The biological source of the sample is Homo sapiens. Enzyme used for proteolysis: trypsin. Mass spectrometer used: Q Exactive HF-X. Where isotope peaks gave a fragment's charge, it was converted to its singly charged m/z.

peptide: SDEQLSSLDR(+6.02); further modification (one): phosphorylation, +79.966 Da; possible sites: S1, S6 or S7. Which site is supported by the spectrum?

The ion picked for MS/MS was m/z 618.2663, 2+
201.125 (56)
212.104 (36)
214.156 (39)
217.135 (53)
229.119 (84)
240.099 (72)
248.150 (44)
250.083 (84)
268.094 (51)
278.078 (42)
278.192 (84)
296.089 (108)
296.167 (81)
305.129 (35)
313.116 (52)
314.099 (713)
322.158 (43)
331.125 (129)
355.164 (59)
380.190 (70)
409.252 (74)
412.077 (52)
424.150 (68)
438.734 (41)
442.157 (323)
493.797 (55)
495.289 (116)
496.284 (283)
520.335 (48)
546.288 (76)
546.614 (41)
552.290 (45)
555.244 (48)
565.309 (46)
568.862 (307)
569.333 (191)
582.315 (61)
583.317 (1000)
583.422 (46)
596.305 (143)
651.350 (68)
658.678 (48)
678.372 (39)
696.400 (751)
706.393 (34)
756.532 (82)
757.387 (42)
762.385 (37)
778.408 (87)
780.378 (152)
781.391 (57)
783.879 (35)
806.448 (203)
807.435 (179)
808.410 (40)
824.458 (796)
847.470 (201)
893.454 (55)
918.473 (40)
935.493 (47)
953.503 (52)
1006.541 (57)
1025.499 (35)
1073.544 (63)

S1 accounts for y5 at 583.317, y6 at 696.400 and y7 at 824.458, which S6 cannot do. What is seen for y5 at 583.317, y6 at 696.400 and y7 at 824.458 fits S1 and does not fit S7. S1 carries the modification: S(+79.97)DEQLSSLDR(+6.02).

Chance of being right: 99%
Fragment assignments:
201.125,internal LS
229.119,internal LD
296.167,y2
314.099,b3-98
409.252,y3
412.077,b3
442.157,b4-98
496.284,y4
555.244,b5-98
565.309,y5-18
583.317,y5
696.400,y6
806.448,y7-18
807.435,y7-17
824.458,y7
935.493,y8-18
953.503,y8